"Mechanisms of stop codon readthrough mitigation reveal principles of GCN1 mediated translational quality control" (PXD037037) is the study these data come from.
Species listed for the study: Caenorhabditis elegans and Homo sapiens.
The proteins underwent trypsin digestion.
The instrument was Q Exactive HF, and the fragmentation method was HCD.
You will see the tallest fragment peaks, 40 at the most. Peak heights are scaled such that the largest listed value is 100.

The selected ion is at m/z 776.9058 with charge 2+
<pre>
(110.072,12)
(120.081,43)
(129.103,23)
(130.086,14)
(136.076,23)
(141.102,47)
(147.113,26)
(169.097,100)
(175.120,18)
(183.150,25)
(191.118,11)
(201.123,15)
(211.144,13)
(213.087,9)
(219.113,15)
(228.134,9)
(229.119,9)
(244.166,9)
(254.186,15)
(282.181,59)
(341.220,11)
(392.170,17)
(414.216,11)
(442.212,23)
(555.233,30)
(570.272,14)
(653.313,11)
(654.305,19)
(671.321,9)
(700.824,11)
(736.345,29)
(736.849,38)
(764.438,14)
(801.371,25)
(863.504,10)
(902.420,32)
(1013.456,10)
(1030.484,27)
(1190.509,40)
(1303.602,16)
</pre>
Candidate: FASPDTAVFSNAVVK
Estimated confidence: medium, 80%
Runners-up: something else, very low, 20%
Peaks accounted for: 120.081 is imm(F); 129.103 is y1-H2O; 130.086 is y1-NH3; 147.113 is y1; 191.118 is a2; 219.113 is b2; 764.438 is y7; 863.504 is y8